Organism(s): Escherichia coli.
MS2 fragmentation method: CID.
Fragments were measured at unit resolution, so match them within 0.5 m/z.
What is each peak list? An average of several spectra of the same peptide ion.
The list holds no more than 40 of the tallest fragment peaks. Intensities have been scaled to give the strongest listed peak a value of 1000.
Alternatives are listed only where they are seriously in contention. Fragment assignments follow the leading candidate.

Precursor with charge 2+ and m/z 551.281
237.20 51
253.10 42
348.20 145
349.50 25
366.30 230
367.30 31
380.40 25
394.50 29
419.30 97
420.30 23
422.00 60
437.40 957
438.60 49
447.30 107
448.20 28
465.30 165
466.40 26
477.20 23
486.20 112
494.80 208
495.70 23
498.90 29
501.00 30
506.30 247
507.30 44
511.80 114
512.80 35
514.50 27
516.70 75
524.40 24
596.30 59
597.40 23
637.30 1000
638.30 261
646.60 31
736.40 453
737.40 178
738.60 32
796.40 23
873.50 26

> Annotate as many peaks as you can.
419.30: y3 +MLR; 506.30: y4 +S; 637.30: y5 +M; 736.40: y6 +V; 873.50: y7 +H; 437.40: y7²⁺; 494.80: y8²⁺ +D; 366.30: b3 +IDH; 465.30: b4 +V; 596.30: b5 +M; 348.20: b3-H2O; 447.30: b4-H2O; 796.40: b7-H2O; 367.30: b3 isotope; 420.30: y3 isotope; 448.20: b4-H2O isotope; 466.40: b4 isotope; 507.30: y4 isotope; 597.40: b5 isotope; 638.30: y5 isotope; 737.40: y6 isotope

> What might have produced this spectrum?
IDHVMSMLR
How sure: confident, 99%

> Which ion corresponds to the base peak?
m/z 637.30 is assigned as y5, that is, the last 5 residues (MSMLR), charge 1+.

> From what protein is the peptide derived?
4-alpha-glucanotransferase (malQ, P15977), residues 447 to 455.